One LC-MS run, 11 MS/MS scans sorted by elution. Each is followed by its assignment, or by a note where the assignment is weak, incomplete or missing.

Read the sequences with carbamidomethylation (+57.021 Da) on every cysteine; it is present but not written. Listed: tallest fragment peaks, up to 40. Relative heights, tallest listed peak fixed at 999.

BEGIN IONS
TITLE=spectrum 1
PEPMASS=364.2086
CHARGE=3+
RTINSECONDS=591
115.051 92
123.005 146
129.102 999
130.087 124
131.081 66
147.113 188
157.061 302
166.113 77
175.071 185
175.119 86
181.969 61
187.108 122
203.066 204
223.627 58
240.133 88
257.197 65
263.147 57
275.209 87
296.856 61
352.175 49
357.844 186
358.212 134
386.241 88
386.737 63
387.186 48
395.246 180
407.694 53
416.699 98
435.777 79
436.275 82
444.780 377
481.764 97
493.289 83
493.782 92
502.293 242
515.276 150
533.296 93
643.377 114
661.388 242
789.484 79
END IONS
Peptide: SDVKKEEKK (prob. 99%)
Molecular formula: C46H83N13O17
Precursor mass error: +0.9 ppm
Backbone bonds with an ion: 7 of 8
Protein match: 26S proteasome non-ATPase regulatory subunit 7 (PSMD7, P51665)
Taxon: Homo sapiens
Stretches of unproven order: none
Assignments:
y1-H2O	129.10
y7^2+	444.78
y5	661.39
y8^2+	502.29
b2	203.07
y1	147.11
a2	175.07
y6^2+	395.25
y1-NH3	130.09
y5-H2O	643.38
y4	533.30
y8-NH3^2+	493.78
y3-H2O	386.24
y2	275.21
y8-H2O^2+	493.29
y7-H2O^2+ iso1	436.28
y7-H2O^2+	435.78
y6	789.48
y2-H2O	257.20
y7^3+	296.86
int(KEE)	387.19

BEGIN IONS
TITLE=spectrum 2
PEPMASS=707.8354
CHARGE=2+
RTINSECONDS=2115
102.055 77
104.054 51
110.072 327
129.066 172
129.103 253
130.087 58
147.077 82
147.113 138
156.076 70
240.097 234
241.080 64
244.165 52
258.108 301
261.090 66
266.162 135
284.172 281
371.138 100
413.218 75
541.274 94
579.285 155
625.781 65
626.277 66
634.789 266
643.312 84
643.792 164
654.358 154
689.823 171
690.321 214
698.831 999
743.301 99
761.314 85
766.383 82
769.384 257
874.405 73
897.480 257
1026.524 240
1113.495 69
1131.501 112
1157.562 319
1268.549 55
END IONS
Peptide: EQMEKDIQEHK (prob. 99%)
Molecular formula: C58H95N17O22S
Precursor mass error: +0.3 ppm
Backbone bonds with an ion: 10 of 10
Stretches of unproven order: none
Assignments:
precursor-H2O^2+	698.83
imm. H	110.07
y9	1157.56
b2	258.11
y2	284.17
b10^2+	634.79
y6	769.38
y7	897.48
y1-H2O	129.10
y8	1026.52
b2-H2O	240.10
y9^2+	579.29
y5	654.36
y1	147.11
y2-H2O	266.16
b9	1131.50
b3-H2O	371.14
b6-H2O	743.30
y4	541.27
b6	761.31
y10^2+	643.31
a1	102.06
y3	413.22
b7	874.41
b9-H2O	1113.50
b10-H2O^2+ iso1	626.28
int(ME)	261.09
b10-H2O^2+	625.78
b2-NH3	241.08
y1-NH3	130.09
b10	1268.55
imm. M	104.05

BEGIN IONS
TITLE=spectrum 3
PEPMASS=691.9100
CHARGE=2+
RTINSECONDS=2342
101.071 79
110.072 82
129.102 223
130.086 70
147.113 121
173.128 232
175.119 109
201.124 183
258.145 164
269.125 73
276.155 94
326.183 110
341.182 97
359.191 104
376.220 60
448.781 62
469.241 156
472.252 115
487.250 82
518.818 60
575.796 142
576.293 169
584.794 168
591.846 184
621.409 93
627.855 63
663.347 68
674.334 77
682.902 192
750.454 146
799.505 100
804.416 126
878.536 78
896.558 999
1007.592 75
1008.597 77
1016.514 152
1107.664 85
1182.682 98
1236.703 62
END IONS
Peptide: SLGTQPPKKAVEK (prob. 90%)
Molecular formula: C61H107N17O19
Precursor mass error: +9.1 ppm
Backbone bonds with an ion: 8 of 12
Protein match: Nucleolar and coiled-body phosphoprotein 1 (NOLC1, Q14978)
Taxon: Homo sapiens
Stretches of unproven order: S1-L2, P7-A10
Assignments:
y8	896.56
a2	173.13
y1-H2O	129.10
precursor-H2O^2+	682.90
y11^2+	591.85
b2	201.12
b3	258.15
b5-H2O	469.24
y1	147.11
b4	359.19
y7	799.51
y11	1182.68
b4-H2O	341.18
y2	276.16
int(PPKKAV)	621.41
b11	1107.66
b5	487.25
imm. Q	101.07
y8-H2O	878.54
b10	1008.60
y9-NH3	1007.59
y1-NH3	130.09
b7-H2O	663.35
y8^2+	448.78
b12	1236.70

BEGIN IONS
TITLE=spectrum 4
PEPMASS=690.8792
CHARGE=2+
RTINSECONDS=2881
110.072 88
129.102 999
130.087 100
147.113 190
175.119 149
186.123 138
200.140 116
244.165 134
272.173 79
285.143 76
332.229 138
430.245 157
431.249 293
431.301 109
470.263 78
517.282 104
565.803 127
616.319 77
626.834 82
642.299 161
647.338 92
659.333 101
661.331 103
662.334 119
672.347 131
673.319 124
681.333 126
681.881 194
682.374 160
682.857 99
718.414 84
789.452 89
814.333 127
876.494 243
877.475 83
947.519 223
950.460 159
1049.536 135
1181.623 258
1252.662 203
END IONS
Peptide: KASFASASAEVGKK (prob. 99%)
Molecular formula: C60H101N17O20
Precursor mass error: +2.1 ppm
Backbone bonds with an ion: 9 of 13
Protein match: Ribosomal RNA-processing protein 8 (RRP8, O43159)
Taxon: Homo sapiens
Stretches of unproven order: S3-F4, S8-E10, G12-K13
Assignments:
y1-H2O	129.10
y12	1181.62
y9	876.49
y10	947.52
y13	1252.66
precursor-H2O^2+	681.88
y1	147.11
precursor-NH3^2+	682.37
b10	950.46
y3	332.23
b11	1049.54
b2	200.14
y4	431.30
y1-NH3	130.09
y8	789.45
y7	718.41
y13^2+	626.83

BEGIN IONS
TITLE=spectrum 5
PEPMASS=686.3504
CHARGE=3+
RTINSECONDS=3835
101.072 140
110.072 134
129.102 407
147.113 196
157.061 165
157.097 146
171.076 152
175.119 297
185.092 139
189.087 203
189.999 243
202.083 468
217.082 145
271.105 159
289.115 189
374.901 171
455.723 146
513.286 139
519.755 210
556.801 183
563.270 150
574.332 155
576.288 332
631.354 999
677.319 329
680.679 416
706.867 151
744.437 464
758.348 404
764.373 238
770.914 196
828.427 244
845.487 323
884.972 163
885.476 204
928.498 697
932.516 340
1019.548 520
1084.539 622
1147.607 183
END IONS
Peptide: SNSLDKHQQSSTLGNSVVR (prob. 99%)
Molecular formula: C83H141N29O32
Precursor mass error: -0.2 ppm
Backbone bonds with an ion: 13 of 18
Protein match: Dedicator of cytokinesis protein 9 (DOCK9, Q9BZ29)
Taxon: Homo sapiens
Stretches of unproven order: S1-N2, H7-Q8, N15-V18
Assignments:
y6	631.35
y10	1019.55
b2	202.08
y7	744.44
precursor-NH3^3+	680.68
y9	932.52
y8	845.49
y1	175.12
y15^2+	828.43
b7-H2O	764.37
b9^2+	519.76
y16^2+ iso1	885.48
int(ST)	189.09
y14^2+	770.91
b3	289.12
y11	1147.61
y16^2+	884.97
b3-H2O	271.11
y5	574.33
int(ST-H2O)	171.08
y13^2+	706.87
b10^2+	563.27
b8^2+	455.72
imm. Q	101.07
imm. H	110.07

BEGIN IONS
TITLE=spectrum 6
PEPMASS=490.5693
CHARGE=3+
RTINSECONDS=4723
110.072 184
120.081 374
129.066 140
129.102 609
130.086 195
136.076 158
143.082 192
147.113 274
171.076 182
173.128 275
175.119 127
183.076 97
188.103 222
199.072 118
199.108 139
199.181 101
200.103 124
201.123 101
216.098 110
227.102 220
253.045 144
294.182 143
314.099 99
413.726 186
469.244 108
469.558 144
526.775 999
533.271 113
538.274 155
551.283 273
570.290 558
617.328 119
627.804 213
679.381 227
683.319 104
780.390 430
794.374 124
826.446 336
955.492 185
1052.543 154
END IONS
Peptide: NTDSPEFKEQFK (prob. 99%)
Molecular formula: C65H96N16O23
Precursor mass error: +1.8 ppm
Backbone bonds with an ion: 9 of 11
Protein match: Coiled-coil and C2 domain-containing protein 1A (CC2D1A, Q6P1N0)
Taxon: Homo sapiens
Stretches of unproven order: N1-T2, E9-Q10
Assignments:
y8^2+	526.78
y1-H2O	129.10
y9^2+	570.29
imm. F	120.08
y6	826.45
y1	147.11
y4	551.28
y5	679.38
a2	188.10
int(PE)	227.10
y10^2+	627.80
y1-NH3	130.09
y6^2+	413.73
y7	955.49
y8	1052.54
y2	294.18
int(PE-CO)	199.11
b2-NH3	199.07
y4-H2O	533.27
b2	216.10
y7-H2O^2+	469.24
b3-NH3	314.10

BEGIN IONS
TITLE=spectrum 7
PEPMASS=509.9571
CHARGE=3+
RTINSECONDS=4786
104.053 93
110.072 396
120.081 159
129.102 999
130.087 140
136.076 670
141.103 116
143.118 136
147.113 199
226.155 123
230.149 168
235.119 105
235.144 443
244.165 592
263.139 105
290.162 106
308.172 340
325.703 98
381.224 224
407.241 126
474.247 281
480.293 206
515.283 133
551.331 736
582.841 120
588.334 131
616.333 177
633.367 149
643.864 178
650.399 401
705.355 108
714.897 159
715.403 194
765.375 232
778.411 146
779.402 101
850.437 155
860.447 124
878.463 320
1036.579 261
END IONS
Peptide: VYTKTDGLVAVHPK (prob. 99%)
Molecular formula: C70H114N18O20
Precursor mass error: +2.5 ppm
Backbone bonds with an ion: 11 of 13
Protein match: ATP-dependent DNA/RNA helicase DHX36 (DHX36, Q9H2U1)
Taxon: Homo sapiens
Stretches of unproven order: T5-G7
Assignments:
y1-H2O	129.10
y5	551.33
imm. Y	136.08
y2	244.17
a2	235.14
y6	650.40
imm. H	110.07
int(AVH)	308.17
b8	878.46
y10	1036.58
b7	765.38
y3	381.22
y4	480.29
y1	147.11
y13^2+ iso1	715.40
int(TK)	230.15
y13^2+	714.90
y12^2+	633.37
y1-NH3	130.09
int(VAVH)	407.24
b8-H2O	860.45
y2-H2O	226.16
y11^2+	582.84
int(HP)	235.12
b2	263.14
y6^2+	325.70

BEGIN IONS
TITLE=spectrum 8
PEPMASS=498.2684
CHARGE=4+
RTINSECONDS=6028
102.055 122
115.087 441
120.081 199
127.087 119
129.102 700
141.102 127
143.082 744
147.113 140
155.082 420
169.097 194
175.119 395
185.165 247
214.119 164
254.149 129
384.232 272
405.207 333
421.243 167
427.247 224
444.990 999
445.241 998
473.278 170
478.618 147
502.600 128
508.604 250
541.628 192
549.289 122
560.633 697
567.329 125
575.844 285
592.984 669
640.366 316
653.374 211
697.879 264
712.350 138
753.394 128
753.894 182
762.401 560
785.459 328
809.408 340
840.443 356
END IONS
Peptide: AAAPGVEDEPLLRENPRR (prob. 99%)
Molecular formula: C84H140N28O28
Precursor mass error: +2.7 ppm
Backbone bonds with an ion: 9 of 17
Protein match: Ribonucleoside-diphosphate reductase subunit M2 (RRM2, P31350)
Taxon: Homo sapiens
Stretches of unproven order: P10-R17
Assignments:
y15^4+	444.99
y15^4+ iso1	445.24
b2	143.08
y14^3+	560.63
y15^3+	592.98
y12^2+	762.40
a2	115.09
int(PG)	155.08
y1	175.12
y14^2+	840.44
y10^2+	640.37
y9^2+	575.84
y9^3+	384.23
y11^2+	697.88
y12^3+	508.60
y10^3+	427.25
int(AP)	169.10
y13^3+	541.63
y12-NH3^2+	753.89
b3	214.12
int(PGV)	254.15
y12-H2O^2+	753.39
int(AP-CO)	141.10
y9-NH3^2+	567.33
imm. E	102.06
int(PG-CO)	127.09

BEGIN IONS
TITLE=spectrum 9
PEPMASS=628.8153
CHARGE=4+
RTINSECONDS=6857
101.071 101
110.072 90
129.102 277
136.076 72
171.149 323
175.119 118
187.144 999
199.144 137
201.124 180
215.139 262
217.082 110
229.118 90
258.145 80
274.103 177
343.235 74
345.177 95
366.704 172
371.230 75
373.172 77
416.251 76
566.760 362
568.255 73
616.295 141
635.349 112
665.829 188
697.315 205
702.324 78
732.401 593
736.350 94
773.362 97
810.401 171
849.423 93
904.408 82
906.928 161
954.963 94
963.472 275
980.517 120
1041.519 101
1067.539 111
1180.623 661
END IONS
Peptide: TLTDGVLDINHEQENTPSTSGKR (prob. 90%)
Molecular formula: C103H170N32O41
Precursor mass error: +4.8 ppm
Backbone bonds with an ion: 8 of 22
Protein match: Liprin-alpha-1 (PPFIA1, Q13136)
Taxon: Homo sapiens
Stretches of unproven order: T1-L2, T3-D4, G5-V6, I9-T16, S18-K22
Assignments:
a2	187.14
y7	732.40
y17^2+	963.47
b2	215.14
int(LD-CO)	201.12
int(TDG)	274.10
y7^2+	366.70
y16^2+	906.93
y1	175.12
y6	635.35
int(TD)	217.08
imm. Q	101.07
y19^2+	1041.52
y17-NH3^2+	954.96
y15^2+	849.42
imm. H	110.07
int(LD)	229.12
int(TDGV)	373.17

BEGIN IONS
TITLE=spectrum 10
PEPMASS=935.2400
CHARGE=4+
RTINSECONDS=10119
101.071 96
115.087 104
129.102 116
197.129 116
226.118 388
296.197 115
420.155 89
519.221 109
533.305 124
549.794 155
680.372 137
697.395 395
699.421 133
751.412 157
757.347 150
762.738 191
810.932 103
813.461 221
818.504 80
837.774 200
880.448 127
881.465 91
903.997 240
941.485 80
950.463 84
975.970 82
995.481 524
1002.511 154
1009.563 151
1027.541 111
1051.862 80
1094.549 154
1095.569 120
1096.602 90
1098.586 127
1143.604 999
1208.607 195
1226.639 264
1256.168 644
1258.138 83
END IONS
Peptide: PVVLTSGTGSQAQPQPAANQALAAGTHSSPVPGSIGVAGR as its M+1 isotope (prob. 90%)
Molecular formula: C159H262N50O54
Backbone bonds with an ion: 9 of 39
Protein match: Pumilio homolog 1 (PUM1, Q14671)
Taxon: Homo sapiens
Stretches of unproven order: P1-V2, L4-Q11, P14-Q15, P16-L22, A23-S28, S29-V31, P32-R40
Assignments:
y25^2+	1143.60
y27^2+	1256.17
int(QP)	226.12
b13	1226.64
y9	813.46
y27^3+	837.77
y25^3+	762.74
y28^3+	880.45
b12	1098.59
b2	197.13
b3	296.20
b11	1027.54
y18^2+	810.93
imm. Q	101.07
b10-H2O	881.47
y12	1096.60

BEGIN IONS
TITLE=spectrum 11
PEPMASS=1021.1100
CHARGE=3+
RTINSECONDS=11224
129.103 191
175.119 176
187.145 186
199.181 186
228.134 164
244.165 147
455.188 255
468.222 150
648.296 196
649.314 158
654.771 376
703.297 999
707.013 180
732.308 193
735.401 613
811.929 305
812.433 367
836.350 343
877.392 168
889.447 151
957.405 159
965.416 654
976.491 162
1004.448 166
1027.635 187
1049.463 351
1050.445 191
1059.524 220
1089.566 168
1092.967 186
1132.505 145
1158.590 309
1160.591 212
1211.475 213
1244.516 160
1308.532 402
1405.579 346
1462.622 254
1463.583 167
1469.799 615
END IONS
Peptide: GAINMGDAFSPAPAGNQGPPPMM(ox)GMNMNNR (prob. 60%); alternatively GAINMGDAFSPAPAGNQGPPPM(ox)MGMNMNNR (prob. 30%)
Positional isomers that this scan does not fully resolve.
Protein match: Paraspeckle component 1 (PSPC1, Q8WXF1)
Taxon: Homo sapiens
Assignments, assuming the first:
y12^2+	703.30
y18^2+	965.42
y11	1308.53
y11^2+	654.77
y20^2+	1049.46
y12	1405.58
y7	836.35
y13	1462.62
y10	1211.48
y5	648.30
y21^2+	1092.97
y1	175.12
b9	877.39
int(IN)	228.13
int(PAGNQ)	468.22
b12	1132.51

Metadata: Biological source: Homo sapiens. Fragmentation was done with HCD.